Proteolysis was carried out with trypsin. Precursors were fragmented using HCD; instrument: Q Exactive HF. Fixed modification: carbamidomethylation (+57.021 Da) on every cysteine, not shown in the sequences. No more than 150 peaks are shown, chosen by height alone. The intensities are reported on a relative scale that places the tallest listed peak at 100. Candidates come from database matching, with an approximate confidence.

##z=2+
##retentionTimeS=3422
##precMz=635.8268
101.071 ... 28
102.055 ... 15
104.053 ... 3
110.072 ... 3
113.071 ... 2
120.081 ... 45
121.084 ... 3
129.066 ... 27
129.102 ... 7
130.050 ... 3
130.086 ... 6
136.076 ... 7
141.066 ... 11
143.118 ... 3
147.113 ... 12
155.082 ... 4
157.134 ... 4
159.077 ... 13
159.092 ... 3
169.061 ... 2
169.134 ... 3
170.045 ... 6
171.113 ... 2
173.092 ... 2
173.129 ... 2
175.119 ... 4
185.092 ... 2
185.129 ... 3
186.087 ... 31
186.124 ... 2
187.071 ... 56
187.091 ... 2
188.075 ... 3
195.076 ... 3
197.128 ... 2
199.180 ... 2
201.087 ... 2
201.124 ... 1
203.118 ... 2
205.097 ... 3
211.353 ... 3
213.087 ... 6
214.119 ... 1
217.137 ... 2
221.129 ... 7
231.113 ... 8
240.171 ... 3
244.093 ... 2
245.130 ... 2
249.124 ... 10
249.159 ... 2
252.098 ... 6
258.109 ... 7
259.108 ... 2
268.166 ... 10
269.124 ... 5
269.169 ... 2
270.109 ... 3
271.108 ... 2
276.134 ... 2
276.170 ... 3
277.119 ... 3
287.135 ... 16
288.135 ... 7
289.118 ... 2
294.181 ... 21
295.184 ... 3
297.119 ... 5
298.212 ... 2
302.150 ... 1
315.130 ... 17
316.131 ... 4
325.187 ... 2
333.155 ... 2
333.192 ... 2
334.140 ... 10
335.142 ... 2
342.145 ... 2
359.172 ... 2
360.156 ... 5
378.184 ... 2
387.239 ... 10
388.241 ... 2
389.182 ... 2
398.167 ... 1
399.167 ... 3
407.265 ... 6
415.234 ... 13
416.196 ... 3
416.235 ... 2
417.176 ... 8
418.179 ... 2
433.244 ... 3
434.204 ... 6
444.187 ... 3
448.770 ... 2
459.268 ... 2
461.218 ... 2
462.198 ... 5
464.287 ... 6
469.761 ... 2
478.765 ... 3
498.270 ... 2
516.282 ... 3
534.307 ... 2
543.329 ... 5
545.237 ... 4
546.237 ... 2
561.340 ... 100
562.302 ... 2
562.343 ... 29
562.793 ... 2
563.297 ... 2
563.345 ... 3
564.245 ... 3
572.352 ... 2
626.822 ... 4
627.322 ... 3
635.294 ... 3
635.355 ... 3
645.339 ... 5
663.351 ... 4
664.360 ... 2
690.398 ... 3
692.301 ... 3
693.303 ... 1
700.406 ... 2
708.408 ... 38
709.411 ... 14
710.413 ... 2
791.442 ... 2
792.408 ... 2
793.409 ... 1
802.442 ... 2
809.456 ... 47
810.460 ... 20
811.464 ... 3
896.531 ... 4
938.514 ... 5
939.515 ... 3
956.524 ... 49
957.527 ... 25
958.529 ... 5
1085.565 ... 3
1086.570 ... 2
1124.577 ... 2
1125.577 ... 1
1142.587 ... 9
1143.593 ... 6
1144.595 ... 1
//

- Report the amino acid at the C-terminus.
  Lysine, symbol K.

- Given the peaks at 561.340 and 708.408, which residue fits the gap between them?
  Peak-to-peak difference 147.068; matches phenylalanine (F), residue mass 147.068.

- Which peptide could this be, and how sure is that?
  {"GAGEFTFPGLFK": "99%"}

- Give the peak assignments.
  101.071	a2
102.055	immonium E
120.081	immonium F
121.084	immonium F isotope
129.066	b2
129.102	y1-18
130.086	y1-17
143.118	internal GL-28
147.113	y1
155.082	internal PG
159.077	internal GE-28
169.061	internal GE-18
171.113	internal GL
186.087	b3
187.071	internal GE
187.091	b3 isotope
188.075	internal GE isotope
221.129	internal FT-28
231.113	internal FT-18
245.130	internal FP
249.124	internal FT
258.109	internal AGE
259.108	internal EF-18
268.166	internal PGL
269.169	internal PGL isotope
276.170	y2-18
277.119	internal EF
287.135	a4
294.181	y2
295.184	y2 isotope
297.119	b4-18
302.150	internal FPG
315.130	b4
316.131	internal GEF-18
334.140	internal GEF
335.142	internal GEF isotope
407.265	y3
415.234	internal FPGL
416.235	internal FPGL isotope
434.204	a5
444.187	b5-18
462.198	b5
464.287	y4
469.761	y8-18^2+
478.765	y8^2+
545.237	b6-18
546.237	b6-18 isotope
561.340	y5
562.343	y5 isotope
562.793	y10-18^2+
563.297	y10-18^2+ isotope
563.345	y5 2nd isotope
626.822	prec-18^2+
627.322	prec-18^2+ isotope
692.301	b7-18
693.303	b7-18 isotope
708.408	y6
709.411	y6 isotope
710.413	y6 2nd isotope
791.442	y7-18
809.456	y7
810.460	y7 isotope
811.464	y7 2nd isotope
938.514	y8-18
939.515	y8-18 isotope
956.524	y8
957.527	y8 isotope
958.529	y8 2nd isotope
1085.565	y9
1086.570	y9 isotope
1124.577	y10-18
1125.577	y10-18 isotope
1142.587	y10
1143.593	y10 isotope
1144.595	y10 2nd isotope
Looks chimeric with: AIIAEVGDEIPVQLGGGIR, 3+, precursor 636.36. Ions: y1 175.119, b2 185.129, b3 298.212, y5 459.268, y6 572.352, y7 700.406, y9 896.531